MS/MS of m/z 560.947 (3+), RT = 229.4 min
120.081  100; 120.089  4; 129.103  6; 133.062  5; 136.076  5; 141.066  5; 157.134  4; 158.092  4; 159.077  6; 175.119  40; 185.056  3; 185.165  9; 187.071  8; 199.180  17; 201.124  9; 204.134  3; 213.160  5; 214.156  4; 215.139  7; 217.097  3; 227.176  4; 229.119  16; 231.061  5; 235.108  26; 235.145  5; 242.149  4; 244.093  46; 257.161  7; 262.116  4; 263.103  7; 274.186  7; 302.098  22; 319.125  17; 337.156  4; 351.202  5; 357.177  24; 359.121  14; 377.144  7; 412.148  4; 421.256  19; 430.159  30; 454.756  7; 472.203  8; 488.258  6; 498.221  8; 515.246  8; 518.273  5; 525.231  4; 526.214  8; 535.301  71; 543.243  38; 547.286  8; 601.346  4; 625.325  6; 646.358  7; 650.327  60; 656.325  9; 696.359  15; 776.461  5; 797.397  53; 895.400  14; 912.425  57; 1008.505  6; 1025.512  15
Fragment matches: {"immonium F": 120.081, "y1-NH3": 158.092, "a2": 159.077, "y1": 175.119, "b2": 187.071, "internal-LI-CO": 199.180, "internal-ID-CO": 201.124, "internal-QL-CO": 214.156, "internal-LI": 227.176, "internal-ID": 229.119, "internal-DD": 231.061, "internal-DF-CO": 235.108, "internal-QL": 242.149, "internal-DQ": 244.093, "y2-NH3": 257.161, "internal-DF": 263.103, "y2": 274.186, "b3": 302.098, "internal-DQL": 357.177, "internal-DDQ": 359.121, "internal-FDN": 377.144, "b4-H2O": 412.148, "y3": 421.256, "b4": 430.159, "internal-DDQL": 472.203, "a5": 515.246, "y4-NH3": 518.273, "b5-H2O": 525.231, "b5-NH3": 526.214, "y4": 535.301, "b5": 543.243, "y5": 650.327, "b6": 656.325, "y6": 797.397, "y7-NH3": 895.400, "y7": 912.425, "y8": 1025.512}
Peptide: ADDQLIIDFDNFVR, 0.99
Elemental formula: C75H113N19O25
Share of listed intensity explained: 82%
Cleavages seen: 12 of 13
Taxon: Homo sapiens
Observed mass: 1679.819 Da
Residues the ladder does not order: A1-D2

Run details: This sample is of Homo sapiens origin. Sample details: material: colon mucosa biopsy (sigmoid); clinical group: ulcerative colitis (non-inflamed tissue); method: nanoLC C18, Q Exactive Plus, positive DDA, label-free. Fragmented by HCD.